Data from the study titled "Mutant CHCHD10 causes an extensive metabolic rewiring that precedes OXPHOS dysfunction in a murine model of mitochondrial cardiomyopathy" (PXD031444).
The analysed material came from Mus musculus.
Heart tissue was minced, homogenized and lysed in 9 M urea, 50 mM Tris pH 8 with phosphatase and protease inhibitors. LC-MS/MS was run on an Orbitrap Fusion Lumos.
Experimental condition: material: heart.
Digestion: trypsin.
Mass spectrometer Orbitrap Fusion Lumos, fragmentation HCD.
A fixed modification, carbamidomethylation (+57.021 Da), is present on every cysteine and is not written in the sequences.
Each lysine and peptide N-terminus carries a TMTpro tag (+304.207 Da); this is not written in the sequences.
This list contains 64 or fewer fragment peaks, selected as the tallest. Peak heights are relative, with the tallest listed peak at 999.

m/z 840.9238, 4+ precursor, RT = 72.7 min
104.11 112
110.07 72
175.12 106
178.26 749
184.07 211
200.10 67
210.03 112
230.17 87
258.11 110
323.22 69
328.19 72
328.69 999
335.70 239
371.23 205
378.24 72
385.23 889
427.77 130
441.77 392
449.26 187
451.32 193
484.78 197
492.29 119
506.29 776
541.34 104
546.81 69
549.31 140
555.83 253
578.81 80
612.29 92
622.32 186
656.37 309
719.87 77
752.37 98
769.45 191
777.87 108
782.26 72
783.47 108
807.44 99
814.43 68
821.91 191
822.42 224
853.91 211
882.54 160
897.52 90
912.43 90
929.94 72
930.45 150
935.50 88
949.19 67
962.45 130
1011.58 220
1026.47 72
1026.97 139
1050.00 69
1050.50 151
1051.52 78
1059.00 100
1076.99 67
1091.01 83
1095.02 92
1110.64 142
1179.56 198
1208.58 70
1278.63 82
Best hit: HVDLLEVAQETDGFSGSDLKEM[+15.9949]CR
ID confidence: high, 90%
Close rivals: none in contention
Mods: oxidation on M22
Formula: C130[13C]14H232N34[15N]4O49S2
Bond coverage: 10 of 23
Residues whose order the peaks leave open: H1-V2, A8-Q9, E10-D12, G13-D18, L19-C23
Annotation:
- 110.07: immonium H
- 175.12: y1
- 200.10: int AQ
- 258.11: int QE
- 328.19: int VDL
- 328.69: b3^2+
- 385.23: b4^2+
- 441.77: b5^2+
- 506.29: b6^2+
- 541.34: b2
- 546.81: y6-64^2+
- 555.83: b7^2+
- 578.81: y6^2+
- 656.37: b3
- 769.45: b4
- 821.91: y12-64^2+
- 822.42: y12-64^2+ isotope
- 853.91: y12^2+
- 882.54: b5
- 1011.58: b6
- 1026.47: y15^2+
- 1026.97: y15^2+ isotope
- 1110.64: b7
Apparently also in the isolation window: LHDINAQM[+15.9949]VEDQGFLDSLR, 3+, precursor 841.10. Ions: b4 783.47, y7 807.44, b5 897.52, y8 935.50, y10 1179.56, y11 1278.63